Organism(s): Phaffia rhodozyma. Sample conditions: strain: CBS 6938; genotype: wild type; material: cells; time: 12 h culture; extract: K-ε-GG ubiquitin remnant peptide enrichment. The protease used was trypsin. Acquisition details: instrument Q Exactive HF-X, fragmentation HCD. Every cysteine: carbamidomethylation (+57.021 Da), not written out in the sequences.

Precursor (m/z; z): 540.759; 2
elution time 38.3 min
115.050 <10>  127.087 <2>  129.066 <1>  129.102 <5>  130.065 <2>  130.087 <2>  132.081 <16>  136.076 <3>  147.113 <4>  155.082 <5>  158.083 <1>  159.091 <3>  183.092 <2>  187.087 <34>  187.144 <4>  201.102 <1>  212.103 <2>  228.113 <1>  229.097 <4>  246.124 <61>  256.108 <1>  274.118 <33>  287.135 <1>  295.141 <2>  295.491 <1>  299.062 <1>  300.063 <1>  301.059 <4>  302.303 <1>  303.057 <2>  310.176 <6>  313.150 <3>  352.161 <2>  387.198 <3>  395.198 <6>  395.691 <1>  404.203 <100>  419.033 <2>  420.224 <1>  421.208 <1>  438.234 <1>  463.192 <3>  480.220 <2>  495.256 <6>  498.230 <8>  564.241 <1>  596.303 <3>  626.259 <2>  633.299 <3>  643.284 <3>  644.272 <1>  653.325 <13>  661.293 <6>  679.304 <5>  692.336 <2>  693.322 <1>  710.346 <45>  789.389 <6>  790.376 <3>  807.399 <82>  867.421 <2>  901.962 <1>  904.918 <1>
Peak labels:
404.203	y8++
807.399	y8
246.124	a2
710.346	y7
274.118	b2
653.325	y6
115.050	int GG
498.230	int PGGTGQ
395.198	y8-H2O++
495.256	y4
789.389	y8-H2O
310.176	y2
155.082	int PG
129.102	y1-H2O
147.113	y1
313.150	int PGGT
596.303	y5
136.076	Y immonium
643.284	b7
159.091	W immonium
790.376	y8-NH3
127.087	int PG-CO
212.103	int PGG
130.087	y1-NH3
692.336	y7-H2O
438.234	y3
256.108	b2-H2O
420.224	y3-H2O
693.322	y7-NH3
421.208	y3-NH3
395.691	y8-NH3++
287.135	int TGQ
Potential peptides:
- SWPGGTGQYK	0.99
Calculated monoisotopic mass: 1079.5036 Da | Cleavages seen: 8 of 9 | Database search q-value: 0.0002 | Source protein: Branched-chain-amino-acid aminotransferase (A0A0F7SPC9) | Neutral mass: 1079.503 Da